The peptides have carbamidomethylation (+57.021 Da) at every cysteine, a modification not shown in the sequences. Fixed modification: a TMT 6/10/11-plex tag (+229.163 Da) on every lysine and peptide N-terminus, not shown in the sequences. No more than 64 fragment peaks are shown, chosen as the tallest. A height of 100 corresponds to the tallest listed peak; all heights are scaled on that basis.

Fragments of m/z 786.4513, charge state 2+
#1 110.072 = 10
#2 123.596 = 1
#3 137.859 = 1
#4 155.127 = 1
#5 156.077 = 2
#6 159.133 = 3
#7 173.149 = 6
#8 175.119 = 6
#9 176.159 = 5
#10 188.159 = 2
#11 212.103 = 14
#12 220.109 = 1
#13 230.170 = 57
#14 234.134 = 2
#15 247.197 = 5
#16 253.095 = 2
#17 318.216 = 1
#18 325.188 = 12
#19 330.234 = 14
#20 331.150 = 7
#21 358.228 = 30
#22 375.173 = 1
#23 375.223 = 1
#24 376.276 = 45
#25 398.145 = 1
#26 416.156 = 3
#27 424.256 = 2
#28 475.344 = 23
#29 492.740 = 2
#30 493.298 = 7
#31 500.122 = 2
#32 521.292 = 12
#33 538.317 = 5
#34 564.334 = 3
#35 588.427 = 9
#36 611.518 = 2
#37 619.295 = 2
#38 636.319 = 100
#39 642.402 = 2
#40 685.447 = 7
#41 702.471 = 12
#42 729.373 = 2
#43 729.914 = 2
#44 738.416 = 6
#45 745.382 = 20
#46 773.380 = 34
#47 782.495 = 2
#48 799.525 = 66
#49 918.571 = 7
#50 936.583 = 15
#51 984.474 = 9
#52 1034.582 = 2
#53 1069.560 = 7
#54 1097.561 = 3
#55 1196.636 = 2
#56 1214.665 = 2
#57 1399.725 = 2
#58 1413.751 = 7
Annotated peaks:
ion	m/z
b3	636.32
y5	799.53
cleaved tag	230.17
y1	376.28
b4	773.38
b1	358.23
y2	475.34
a4	745.38
y6	936.58
internal-PN	212.10
a1	330.23
y4	702.47
internal-PNI	325.19
b2	521.29
imm(H)	110.07
y3	588.43
b6	984.47
a7	1069.56
y4-NH3	685.45
a2	493.30
b7	1097.56
internal-YDH	416.16
b8	1196.64
y5-NH3	782.50
internal-PNIV	424.26
y8	1214.67
b3-NH3	619.30
b6^2+	492.74
internal-DH	253.10
y7-NH3	1034.58
Top candidate: QYDHPNIVK [0.99]
Modified residues: only the fixed ones
Chemical formula: C66[13C]8H116N16[15N]2O19
Error: +0.5 ppm
Explained intensity: 86%
Backbone bonds with an ion: 8 of 8
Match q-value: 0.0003
From protein: Tyrosine-protein kinase Fer (FER, P16591)
Residues: 614-622
Neutral mass: 1570.888 Da

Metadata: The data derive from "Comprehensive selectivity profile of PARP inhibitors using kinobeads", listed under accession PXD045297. Species of origin: Homo sapiens. Conditions of this sample: material: lysate mix of HEK293, K-562, HepG2 cells and placenta; method: kinobeads pull-down, TMT labelled. The sample was digested using trypsin.